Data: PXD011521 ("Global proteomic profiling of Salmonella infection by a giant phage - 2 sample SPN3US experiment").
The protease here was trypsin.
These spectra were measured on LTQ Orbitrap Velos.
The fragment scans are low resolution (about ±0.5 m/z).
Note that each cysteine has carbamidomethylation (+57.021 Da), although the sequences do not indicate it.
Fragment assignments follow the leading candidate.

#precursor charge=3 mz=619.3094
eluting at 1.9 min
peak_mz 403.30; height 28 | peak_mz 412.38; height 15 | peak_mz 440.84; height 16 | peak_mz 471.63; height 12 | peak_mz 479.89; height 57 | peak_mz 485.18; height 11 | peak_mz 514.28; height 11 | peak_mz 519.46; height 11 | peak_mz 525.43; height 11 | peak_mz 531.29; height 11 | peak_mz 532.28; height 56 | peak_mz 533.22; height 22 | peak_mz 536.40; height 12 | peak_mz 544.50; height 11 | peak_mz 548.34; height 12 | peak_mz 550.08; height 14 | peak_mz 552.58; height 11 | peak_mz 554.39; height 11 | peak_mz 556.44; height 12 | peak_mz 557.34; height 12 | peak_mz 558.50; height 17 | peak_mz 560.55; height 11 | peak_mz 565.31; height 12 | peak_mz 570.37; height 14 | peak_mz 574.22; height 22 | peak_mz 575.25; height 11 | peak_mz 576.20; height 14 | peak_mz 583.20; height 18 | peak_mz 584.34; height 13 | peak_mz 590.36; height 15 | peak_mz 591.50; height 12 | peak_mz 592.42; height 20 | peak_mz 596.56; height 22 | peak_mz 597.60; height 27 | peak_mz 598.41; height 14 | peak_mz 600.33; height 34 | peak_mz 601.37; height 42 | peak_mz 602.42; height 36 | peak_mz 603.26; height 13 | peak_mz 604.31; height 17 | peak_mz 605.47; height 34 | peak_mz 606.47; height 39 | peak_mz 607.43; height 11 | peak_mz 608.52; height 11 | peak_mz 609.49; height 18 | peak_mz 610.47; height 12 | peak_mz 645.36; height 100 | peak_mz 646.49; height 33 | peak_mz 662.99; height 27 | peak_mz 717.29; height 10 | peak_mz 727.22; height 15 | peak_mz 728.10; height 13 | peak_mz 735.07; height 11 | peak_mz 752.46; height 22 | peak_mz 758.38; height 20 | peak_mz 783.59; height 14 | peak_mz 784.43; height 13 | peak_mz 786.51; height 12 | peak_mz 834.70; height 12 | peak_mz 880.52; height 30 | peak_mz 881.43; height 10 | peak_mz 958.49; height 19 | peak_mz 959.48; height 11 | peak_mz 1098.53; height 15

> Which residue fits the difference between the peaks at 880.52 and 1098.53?
Difference 218.01, in line with tryptophan (W) with dioxidation (residue mass 218.07).

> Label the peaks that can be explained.
403.30 -> y3 +LDR, 532.28 -> y4 +E, 645.36 -> y5 +L, 758.38 -> y6 +I, 752.46 -> b6, 412.38 -> b7 2+ +A, 880.52 -> b8 +G, 440.84 -> b8 2+, 1098.53 -> b9 +W(diox), 550.08 -> b9 2+, 606.47 -> b10 2+ +I, 662.99 -> b11 2+ +L, 514.28 -> y4-H2O, 533.22 -> y4 M+1, 646.49 -> y5 M+1, 881.43 -> b8 M+1

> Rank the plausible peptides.
YFLDNVAGW(diox)ILELDR
Probability correct: 90%

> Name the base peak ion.
For m/z 645.36, the assignment is y5: the last 5 residues (LELDR), charge 1+.

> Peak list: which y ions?
y3, y4, y5 and y6.

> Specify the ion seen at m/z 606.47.
The peak at m/z 606.47 belongs to b10 2+, i.e. the first 10 residues (YFLDNVAGWI), charge 2+.